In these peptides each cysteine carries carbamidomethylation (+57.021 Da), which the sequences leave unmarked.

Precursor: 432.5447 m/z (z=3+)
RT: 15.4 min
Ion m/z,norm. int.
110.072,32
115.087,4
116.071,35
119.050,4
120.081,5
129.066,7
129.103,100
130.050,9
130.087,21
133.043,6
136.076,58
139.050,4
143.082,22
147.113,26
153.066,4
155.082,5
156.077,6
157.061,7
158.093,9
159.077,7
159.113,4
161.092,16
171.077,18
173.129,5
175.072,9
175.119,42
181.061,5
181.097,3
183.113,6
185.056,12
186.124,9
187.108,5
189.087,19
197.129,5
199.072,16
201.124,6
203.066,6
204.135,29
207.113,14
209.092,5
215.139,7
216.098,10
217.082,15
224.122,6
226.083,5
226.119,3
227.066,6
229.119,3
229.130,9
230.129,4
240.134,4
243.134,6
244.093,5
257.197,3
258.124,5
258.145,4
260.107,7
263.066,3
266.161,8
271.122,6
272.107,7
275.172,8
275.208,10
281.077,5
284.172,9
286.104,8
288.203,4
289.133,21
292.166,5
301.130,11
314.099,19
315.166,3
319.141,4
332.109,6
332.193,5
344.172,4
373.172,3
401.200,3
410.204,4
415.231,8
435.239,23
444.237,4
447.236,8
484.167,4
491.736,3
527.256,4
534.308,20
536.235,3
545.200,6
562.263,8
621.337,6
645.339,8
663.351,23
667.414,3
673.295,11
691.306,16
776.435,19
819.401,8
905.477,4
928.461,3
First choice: STDSEIEVCKK
Conf.: 99%
PTMs: only the fixed ones | Formula: C52H90N14O22S | Monoisotopic mass: 1294.6075 Da | Explained intensity: 33% | Bonds covered: 8 of 10 | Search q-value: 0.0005 | Observed mass: 1294.612 Da | Order not fixed by the main ion series: S1-T2, D3-S4
Assignments:
y1-H2O: 129.103
y1-NH3: 130.087
imm. C(cam): 133.043
y1: 147.113
a2: 161.092
b2-H2O: 171.077
b2: 189.087
y2-H2O: 257.197
y2: 275.208
b3-H2O: 286.104
internal-DSE-H2O: 314.099
internal-DSE: 332.109
y3: 435.239
y7-H2O++: 444.237
y4: 534.308
y5-H2O: 645.339
y5: 663.351
y6: 776.435
y7: 905.477

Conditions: Sample from Mus musculus. Sample details: strain: C57BL/6J; material: isolated lung alveolar type 2 cells; genotype: Sftpc I73T knock-in (I73T/CreERT). The proteins were cleaved with trypsin. Instrument: Q Exactive HF (fragmentation by HCD).